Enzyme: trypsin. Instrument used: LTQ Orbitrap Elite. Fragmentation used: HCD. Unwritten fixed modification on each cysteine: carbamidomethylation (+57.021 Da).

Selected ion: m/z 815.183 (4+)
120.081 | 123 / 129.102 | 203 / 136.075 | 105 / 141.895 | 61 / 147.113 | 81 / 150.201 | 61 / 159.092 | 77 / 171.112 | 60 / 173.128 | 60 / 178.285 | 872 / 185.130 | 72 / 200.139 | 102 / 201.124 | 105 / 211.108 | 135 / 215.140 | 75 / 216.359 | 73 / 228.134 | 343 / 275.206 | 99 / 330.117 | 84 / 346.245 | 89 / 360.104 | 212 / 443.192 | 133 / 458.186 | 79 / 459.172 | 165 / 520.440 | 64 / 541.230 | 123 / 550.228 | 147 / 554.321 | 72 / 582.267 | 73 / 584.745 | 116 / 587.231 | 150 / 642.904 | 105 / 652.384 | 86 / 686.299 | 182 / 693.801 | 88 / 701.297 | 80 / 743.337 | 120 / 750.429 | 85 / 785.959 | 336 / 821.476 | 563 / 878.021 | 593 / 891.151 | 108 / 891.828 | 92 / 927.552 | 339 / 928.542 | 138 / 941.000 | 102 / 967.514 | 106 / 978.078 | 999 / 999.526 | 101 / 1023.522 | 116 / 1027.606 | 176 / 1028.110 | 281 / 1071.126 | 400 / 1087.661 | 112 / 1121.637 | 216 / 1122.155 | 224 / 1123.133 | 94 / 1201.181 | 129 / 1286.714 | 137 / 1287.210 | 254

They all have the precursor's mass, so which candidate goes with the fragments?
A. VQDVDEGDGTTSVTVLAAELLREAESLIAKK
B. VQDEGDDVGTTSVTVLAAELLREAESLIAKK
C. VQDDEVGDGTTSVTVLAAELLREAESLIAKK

Answer: C (VQDDEVGDGTTSVTVLAAELLREAESLIAKK).

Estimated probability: 0.99
Peak assignments: y1 = 147.113, y2 = 275.206, y3 = 346.245, y13 2+ = 750.429, y14 2+ = 785.959, y15 2+ = 821.476, y16 2+ = 878.021, y17 2+ = 927.552, y18 2+ = 978.078, y18 3+ = 652.384, y19 2+ = 1027.606, y20 2+ = 1071.126, y21 2+ = 1121.637, y25 2+ = 1286.714, y26 3+ = 891.151, b2 = 228.134, b4 = 458.186, b5 = 587.231, b6 = 686.299, y1-H2O = 129.102, b2-NH3 = 211.108, a2 = 200.139, internal VT-CO = 173.128, internal LA = 185.130, internal VT = 201.124, internal DDE = 360.104, internal DDEV = 459.172, y19 2+ 13C = 1028.110, y25 2+ 13C = 1287.210